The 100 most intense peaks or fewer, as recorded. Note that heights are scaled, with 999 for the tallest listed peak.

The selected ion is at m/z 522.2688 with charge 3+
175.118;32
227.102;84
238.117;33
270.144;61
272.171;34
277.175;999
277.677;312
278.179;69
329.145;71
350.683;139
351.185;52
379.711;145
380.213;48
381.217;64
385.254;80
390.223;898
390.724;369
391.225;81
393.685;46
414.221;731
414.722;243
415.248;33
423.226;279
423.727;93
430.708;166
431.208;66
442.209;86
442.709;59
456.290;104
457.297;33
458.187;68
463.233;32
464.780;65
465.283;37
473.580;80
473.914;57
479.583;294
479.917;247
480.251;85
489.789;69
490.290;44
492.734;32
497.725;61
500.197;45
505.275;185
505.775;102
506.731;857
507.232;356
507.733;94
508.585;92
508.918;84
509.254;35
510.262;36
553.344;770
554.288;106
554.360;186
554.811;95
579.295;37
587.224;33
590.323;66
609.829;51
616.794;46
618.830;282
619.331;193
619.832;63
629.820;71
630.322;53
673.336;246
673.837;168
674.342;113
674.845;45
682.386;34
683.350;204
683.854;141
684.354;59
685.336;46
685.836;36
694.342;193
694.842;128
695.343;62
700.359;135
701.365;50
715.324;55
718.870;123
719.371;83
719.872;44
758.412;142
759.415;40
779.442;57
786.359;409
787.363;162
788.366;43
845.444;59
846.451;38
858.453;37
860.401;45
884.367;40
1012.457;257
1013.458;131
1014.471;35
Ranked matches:
1. GAAEEEKAPEPALPR (prob. 99%)
PTMs: none
Elemental formula: C67H109N19O24
Intensity explained: 63%
Cleavages seen: 13 of 14
Order taken from the database: G1-A2
Labelled peaks: 175.118 [y1], 227.102 [internal PE], 272.171 [y2], 277.175 [y5(2+)], 277.677 [y5(2+) iso1], 278.179 [y5(2+) iso2], 329.145 [b4], 381.217 [y7-H2O(2+)], 385.254 [y3], 390.223 [y7(2+)], 390.724 [y7(2+) iso1], 391.225 [y7(2+) iso2], 393.685 [b8(2+)], 442.209 [b9(2+)], 442.709 [b9(2+) iso1], 456.290 [y4], 457.297 [y4 iso1], 458.187 [b5], 479.583 [y13(3+)], 479.917 [y13(3+) iso1], 480.251 [y13(3+) iso2], 489.789 [y9(2+)], 490.290 [y9(2+) iso1], 497.725 [b10-H2O(2+)], 506.731 [b10(2+)], 507.232 [b10(2+) iso1], 507.733 [b10(2+) iso2], 553.344 [y5], 587.224 [b6], 609.829 [y11-H2O(2+)], 618.830 [y11(2+)], 619.331 [y11(2+) iso1], 619.832 [y11(2+) iso2], 682.386 [y6], 683.350 [y12(2+)], 683.854 [y12(2+) iso1], 684.354 [y12(2+) iso2], 715.324 [b7], 718.870 [y13(2+)], 719.371 [y13(2+) iso1], 719.872 [y13(2+) iso2], 779.442 [y7], 786.359 [b8], 787.363 [b8 iso1], 788.366 [b8 iso2], 1012.457 [b10], 1013.458 [b10 iso1], 1014.471 [b10 iso2]

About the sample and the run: Cleavage enzyme: trypsin. Instrument: LTQ Orbitrap Velos; fragmentation: CID.